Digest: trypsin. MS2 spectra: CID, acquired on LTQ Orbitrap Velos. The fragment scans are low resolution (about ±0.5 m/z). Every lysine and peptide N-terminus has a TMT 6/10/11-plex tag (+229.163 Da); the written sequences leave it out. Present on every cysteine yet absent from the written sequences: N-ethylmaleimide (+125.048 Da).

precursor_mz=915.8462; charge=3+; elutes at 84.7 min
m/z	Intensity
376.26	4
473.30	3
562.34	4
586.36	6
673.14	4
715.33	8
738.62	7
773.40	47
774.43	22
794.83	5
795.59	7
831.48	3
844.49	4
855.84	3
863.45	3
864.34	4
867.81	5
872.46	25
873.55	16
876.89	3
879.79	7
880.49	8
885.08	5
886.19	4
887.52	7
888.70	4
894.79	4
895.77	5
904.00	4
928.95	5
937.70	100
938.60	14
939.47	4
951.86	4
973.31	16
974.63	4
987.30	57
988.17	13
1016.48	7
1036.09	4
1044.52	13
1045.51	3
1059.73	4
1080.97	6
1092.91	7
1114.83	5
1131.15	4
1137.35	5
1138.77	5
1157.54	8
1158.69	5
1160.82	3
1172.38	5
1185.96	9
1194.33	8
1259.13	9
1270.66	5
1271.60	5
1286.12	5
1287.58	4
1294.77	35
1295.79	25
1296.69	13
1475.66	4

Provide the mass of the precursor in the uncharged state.
Result 2744.517 Da; calc: (m/z − 1.00728) × 3.

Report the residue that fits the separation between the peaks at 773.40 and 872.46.
Subtraction gives 99.06, which matches the residue mass of valine (V) (99.07).

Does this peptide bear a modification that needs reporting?
None to report.

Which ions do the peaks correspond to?
376.26 is y1 +K | 562.34 is y2 +W | 773.40 is y4 +PN | 872.46 is y5 +V | 738.62 is y8²⁺ +MKD | 794.83 is y9²⁺ +I | 1194.33 is y16²⁺ | 473.30 is b2 +EN | 586.36 is b3 +L | 715.33 is b4 +E | 844.49 is b5 +E | 973.31 is b6 +E | 1044.52 is b7 +A | 1157.54 is b8 +I | 1270.66 is b9 +I | 937.70 is b12²⁺ +MKD | 1185.96 is b16²⁺ | 987.30 is b13²⁺ or y6 | 774.43 is y4 M+1 | 873.55 is y5 M+1 | 1045.51 is b7 M+1 | 1158.69 is b8 M+1 | 1271.60 is b9 M+1

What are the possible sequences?
1) ENLEEEAIIMKDVPNWK (very high)

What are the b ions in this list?
b2, b3, b4, b5, b6, b7, b8, b9, b12 and b16.

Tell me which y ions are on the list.
y1, y2, y4, y5, y8, y9 and y16.

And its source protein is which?
NADH dehydrogenase [ubiquinone] 1 alpha subcomplex subunit 13 (Ndufa13, Q9ERS2), residues 89 to 105.